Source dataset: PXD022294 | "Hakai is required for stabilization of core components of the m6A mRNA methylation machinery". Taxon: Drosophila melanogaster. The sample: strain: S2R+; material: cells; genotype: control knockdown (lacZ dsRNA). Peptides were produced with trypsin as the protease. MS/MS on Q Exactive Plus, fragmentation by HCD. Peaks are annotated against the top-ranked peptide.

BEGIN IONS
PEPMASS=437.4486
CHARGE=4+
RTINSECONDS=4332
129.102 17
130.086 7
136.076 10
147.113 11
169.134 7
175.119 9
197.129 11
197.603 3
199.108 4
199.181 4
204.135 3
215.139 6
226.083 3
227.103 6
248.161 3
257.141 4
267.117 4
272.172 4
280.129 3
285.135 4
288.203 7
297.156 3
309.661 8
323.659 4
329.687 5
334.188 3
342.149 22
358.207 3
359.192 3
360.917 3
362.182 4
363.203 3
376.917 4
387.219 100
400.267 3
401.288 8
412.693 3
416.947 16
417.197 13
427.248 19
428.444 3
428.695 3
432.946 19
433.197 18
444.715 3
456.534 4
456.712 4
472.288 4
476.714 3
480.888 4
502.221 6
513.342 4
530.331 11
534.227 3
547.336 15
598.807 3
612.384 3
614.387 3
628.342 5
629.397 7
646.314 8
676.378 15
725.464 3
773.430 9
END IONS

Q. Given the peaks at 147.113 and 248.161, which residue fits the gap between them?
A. The residue matching the gap of 101.048 is threonine (T), residue mass 101.048.

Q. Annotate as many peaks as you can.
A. 147.11 is y1 +K, 248.16 is y2 +T, 257.14 is y4++ +HQ, 476.71 is y7++ +YM[Oxidation]E, 456.53 is y10+++ +FHM, 502.22 is y11+++ +H, 376.92 is y11++++, 534.23 is b12+++, 129.10 is y1-H2O, 130.09 is y1-NH3, 358.21 is y3-H2O, 359.19 is y3-NH3, 444.72 is y7-CH4SO++, 362.18 is b3-H2O, 646.31 is b5-H2O, 323.66 is b5-H2O++, 215.14 is a2, 432.95 is p-H2O++++, 433.20 is p-NH3++++, 136.08 is immonium Y

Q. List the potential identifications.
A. ELHFHMYM[Oxidation]EHQTK [probable]; else ELHFHM[Oxidation]YMEHQTK [outside chance]
Same sequence; the site is what is uncertain.